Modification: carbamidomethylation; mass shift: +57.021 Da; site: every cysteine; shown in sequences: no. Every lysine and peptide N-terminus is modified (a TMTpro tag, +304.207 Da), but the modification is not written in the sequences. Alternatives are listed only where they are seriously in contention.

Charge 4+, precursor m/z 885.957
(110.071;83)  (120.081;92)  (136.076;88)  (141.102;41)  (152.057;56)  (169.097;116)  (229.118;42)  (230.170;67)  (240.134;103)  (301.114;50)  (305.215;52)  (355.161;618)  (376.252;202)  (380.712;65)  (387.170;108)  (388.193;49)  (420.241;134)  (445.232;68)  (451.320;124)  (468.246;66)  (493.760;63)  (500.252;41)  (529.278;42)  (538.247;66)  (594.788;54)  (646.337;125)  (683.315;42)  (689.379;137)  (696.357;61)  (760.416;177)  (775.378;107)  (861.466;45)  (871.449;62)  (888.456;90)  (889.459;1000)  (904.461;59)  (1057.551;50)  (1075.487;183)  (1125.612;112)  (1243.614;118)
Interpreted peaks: 110.071 -> Imm-H | 120.081 -> Imm-F | 136.076 -> Imm-Y | 301.114 -> internal-QGD | 305.215 -> intact tag | 420.241 -> b1 | 451.320 -> y1 | 646.337 -> b3 | 683.315 -> internal-PYDGIH | 775.378 -> b4 | 904.461 -> y13²⁺ | 1075.487 -> b7 | 1125.612 -> y7
Peptide: DPEEQGDIVVALYPYDGIHPDDLSFK
Confidence in the match: high, 90%
Mods: only the fixed ones | Protein match: Tyrosine-protein kinase Lyn (LYN, P07948)

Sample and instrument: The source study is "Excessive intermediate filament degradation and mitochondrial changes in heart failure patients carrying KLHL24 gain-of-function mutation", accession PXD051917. Sample source (organism): Homo sapiens. Proteins were digested with trypsin. Spectra were recorded on Orbitrap Exploris 480 using HCD fragmentation.